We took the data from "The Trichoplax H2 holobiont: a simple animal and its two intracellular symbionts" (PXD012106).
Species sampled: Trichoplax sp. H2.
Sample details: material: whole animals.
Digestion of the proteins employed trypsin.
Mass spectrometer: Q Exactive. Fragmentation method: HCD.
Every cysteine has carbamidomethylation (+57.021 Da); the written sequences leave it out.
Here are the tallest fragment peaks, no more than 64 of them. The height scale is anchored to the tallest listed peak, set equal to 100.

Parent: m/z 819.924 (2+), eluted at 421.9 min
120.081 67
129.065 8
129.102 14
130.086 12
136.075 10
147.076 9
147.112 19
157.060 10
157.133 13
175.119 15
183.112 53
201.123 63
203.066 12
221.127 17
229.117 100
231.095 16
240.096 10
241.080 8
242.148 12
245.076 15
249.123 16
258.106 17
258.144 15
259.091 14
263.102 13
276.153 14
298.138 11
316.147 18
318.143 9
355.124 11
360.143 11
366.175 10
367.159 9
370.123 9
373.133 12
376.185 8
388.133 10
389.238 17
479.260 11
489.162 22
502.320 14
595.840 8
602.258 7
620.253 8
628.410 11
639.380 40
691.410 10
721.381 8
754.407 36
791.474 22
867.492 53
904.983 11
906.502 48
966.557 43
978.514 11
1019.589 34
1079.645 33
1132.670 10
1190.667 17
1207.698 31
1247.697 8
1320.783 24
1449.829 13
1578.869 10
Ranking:
- EDFDLIDYLNLLR - high
Modifications: none; Molecular formula: C75H115N17O24; Calculated monoisotopic mass: 1637.8301 Da; Intensity explained: 22%; Backbone bonds with an ion: 8 of 12; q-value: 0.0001; From protein: Importin N-terminal domain-containing protein (TRIADDRAFT_54185, B3RRC4); Location: 744-756; Neutral mass: 1637.833 Da
Interpreted peaks: 175.119 -> y1; 628.410 -> y5; 791.474 -> y6; 906.502 -> y7; 1019.589 -> y8; 1132.670 -> y9; 1247.697 -> y10; 245.076 -> b2; 620.253 -> b5; 489.162 -> b4-H2O; 376.185 -> internal-FDL; 120.081 -> F immonium; 136.075 -> Y immonium